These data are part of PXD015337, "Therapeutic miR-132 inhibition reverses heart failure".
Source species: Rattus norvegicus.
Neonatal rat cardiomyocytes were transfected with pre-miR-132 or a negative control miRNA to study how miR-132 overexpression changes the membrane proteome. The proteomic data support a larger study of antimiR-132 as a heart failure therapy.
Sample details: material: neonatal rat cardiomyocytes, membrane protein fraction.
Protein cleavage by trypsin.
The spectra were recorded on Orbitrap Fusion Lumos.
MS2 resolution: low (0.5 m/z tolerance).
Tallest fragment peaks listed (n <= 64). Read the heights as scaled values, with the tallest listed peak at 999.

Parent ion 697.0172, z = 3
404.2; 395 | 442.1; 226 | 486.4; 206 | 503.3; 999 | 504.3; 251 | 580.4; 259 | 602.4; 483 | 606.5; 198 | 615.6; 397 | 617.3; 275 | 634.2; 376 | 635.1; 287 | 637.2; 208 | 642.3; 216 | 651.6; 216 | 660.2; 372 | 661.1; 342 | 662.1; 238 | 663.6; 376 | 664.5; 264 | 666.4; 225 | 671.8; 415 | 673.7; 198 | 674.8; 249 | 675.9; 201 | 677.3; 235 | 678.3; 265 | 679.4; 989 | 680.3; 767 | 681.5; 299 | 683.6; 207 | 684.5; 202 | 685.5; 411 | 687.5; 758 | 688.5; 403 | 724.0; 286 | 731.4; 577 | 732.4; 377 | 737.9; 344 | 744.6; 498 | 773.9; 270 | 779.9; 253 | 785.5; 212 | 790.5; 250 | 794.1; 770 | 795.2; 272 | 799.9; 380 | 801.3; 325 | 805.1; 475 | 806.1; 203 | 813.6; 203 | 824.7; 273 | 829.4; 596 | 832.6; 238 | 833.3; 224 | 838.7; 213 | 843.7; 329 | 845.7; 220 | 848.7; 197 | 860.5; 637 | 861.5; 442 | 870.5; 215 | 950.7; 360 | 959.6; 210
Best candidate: LKWMQSELNVEEVVNDR (very strong, 99%)
Modified residues: none
Elemental formula: C90H145N25O30S
Theoretical neutral mass: 2088.0310 Da
Mass error: -0.6 ppm
Explained intensity: 33%
Bond coverage: 7 of 16
Organism: Rattus norvegicus
Explained peaks: 404.2 is y(3) | 503.3 is y(4) | 504.3 is y(4) iso1 | 602.4 is y(5) | 606.5 is b(10)-H2O²⁺ | 615.6 is b(10)²⁺ | 687.5 is b(5) | 688.5 is b(5) iso1 | 731.4 is y(6) | 744.6 is b(12)²⁺ | 794.1 is b(13)²⁺ | 843.7 is b(14)²⁺ | 860.5 is y(7) | 861.5 is y(7) iso1 | 959.6 is y(8)